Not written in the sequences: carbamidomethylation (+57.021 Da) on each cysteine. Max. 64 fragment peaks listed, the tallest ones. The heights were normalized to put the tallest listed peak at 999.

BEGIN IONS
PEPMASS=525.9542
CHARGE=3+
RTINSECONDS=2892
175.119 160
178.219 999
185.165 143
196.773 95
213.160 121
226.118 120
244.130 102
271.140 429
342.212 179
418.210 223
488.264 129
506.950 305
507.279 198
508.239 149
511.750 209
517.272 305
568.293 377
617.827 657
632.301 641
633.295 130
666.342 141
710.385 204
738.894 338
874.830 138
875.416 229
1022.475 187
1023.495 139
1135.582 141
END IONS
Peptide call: VK(gg)VLFDKDVNER (99%)
Molecular formula: C69H114N20O22 | Calculated monoisotopic mass: 1574.8417 Da | Error: -0.6 ppm | Bond coverage: 9 of 11 | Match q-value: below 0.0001 | Source protein: Signal transducer and activator of transcription 1-alpha/beta (STAT1, P42224) | Protein positions: 360-371 | Measured neutral mass: 1574.841 Da | Order not fixed by the main ion series: D6-K7, N10-E11
What each peak is: [(617.827, "y10^2"), (632.301, "y5"), (568.293, "y9^2"), (738.894, "y11^2"), (517.272, "y4"), (875.416, "y7"), (418.210, "y3"), (511.750, "y8^2"), (1022.475, "y8"), (342.212, "b2"), (175.119, "y1"), (185.165, "int VL-CO"), (1135.582, "y9"), (213.160, "int VL"), (244.130, "int DK")]

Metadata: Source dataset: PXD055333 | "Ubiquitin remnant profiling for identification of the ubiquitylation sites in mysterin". The sample was taken from Homo sapiens. Digestion was done with trypsin. The peptide ions were fragmented by HCD; the mass spectrometer was Orbitrap Fusion Lumos.